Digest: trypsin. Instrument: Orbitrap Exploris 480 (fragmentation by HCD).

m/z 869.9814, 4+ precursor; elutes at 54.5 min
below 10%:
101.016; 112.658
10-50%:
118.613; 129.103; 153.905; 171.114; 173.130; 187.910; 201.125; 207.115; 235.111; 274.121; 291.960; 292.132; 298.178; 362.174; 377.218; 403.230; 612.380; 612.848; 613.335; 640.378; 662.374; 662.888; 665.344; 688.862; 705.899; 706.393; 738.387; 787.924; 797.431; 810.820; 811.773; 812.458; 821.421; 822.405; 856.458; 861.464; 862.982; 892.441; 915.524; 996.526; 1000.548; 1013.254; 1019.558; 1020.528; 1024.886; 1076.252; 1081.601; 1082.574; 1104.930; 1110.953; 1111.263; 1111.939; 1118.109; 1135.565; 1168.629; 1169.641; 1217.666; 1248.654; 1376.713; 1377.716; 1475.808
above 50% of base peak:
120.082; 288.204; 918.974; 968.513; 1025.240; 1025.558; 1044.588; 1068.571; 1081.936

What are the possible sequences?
{"FSGLSVRVPTPTVSLVDFVVQLDKATTTDDLR": "near certain, 99%"}

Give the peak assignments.
120.082  imm F
171.114  internal GL
173.130  internal LS-CO
201.125  internal LS
207.115  a2
235.111  b2
274.121  b3-H2O
288.204  y2
292.132  b3
298.178  internal VPT
362.174  internal VDF
403.230  y3
612.848  b12-H2O++
613.335  b12-NH3++
662.374  b13-H2O++
688.862  y12++
705.899  b14-H2O++
706.393  b14-NH3++
738.387  y13++
787.924  y14++
811.773  y22+++
812.458  b16-NH3++
861.464  y15++
892.441  y8
918.974  y16++
968.513  y17++
1020.528  y9
1024.886  y28+++
1025.558  b29+++
1044.588  b10
1068.571  y19++
1081.601  y30+++
1081.936  y30+++ 13C
1118.109  y20++
1135.565  y10
1168.629  y21++
1248.654  y11
1376.713  y12
1377.716  y12 13C